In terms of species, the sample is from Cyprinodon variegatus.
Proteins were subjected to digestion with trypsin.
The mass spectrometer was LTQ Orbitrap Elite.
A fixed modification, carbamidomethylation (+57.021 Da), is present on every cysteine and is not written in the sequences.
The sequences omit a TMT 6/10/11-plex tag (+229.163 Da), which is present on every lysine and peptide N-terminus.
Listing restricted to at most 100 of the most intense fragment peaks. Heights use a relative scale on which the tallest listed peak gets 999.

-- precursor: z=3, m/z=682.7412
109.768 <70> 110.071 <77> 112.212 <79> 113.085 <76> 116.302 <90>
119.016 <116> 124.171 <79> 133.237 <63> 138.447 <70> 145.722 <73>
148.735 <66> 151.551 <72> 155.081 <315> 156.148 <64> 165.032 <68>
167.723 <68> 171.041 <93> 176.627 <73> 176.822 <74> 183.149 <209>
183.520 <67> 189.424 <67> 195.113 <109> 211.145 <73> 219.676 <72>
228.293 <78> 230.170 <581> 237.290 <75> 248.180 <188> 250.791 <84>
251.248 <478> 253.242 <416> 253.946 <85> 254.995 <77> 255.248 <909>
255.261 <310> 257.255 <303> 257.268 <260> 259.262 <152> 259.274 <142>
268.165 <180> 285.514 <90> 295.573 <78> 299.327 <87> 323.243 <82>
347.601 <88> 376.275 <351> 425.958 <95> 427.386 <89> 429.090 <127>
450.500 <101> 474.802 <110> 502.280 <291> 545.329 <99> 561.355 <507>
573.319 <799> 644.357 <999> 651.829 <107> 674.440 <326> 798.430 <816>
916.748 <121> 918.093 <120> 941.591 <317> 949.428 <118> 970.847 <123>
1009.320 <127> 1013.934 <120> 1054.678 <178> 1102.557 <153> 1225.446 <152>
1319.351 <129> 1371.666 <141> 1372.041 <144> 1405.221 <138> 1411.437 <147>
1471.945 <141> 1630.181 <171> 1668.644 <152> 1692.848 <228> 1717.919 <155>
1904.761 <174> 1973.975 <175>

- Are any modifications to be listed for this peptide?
  None.

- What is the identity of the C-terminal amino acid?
  K = lysine.

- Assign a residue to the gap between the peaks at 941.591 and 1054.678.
  Spacing 113.087 -> leucine or isoleucine (L/I), residue mass 113.084.

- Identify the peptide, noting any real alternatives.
  #1 SGQAAPGPPLGPILGQK (confident)

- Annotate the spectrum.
  230.170 [intact tag], 268.165 [PLG internal], 376.275 [y1], 502.280 [b3], 561.355 [y3], 573.319 [b4], 644.357 [b5], 674.440 [y4], 798.430 [b7], 941.591 [y7], 1054.678 [y8]

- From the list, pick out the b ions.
  b3, b4, b5 and b7.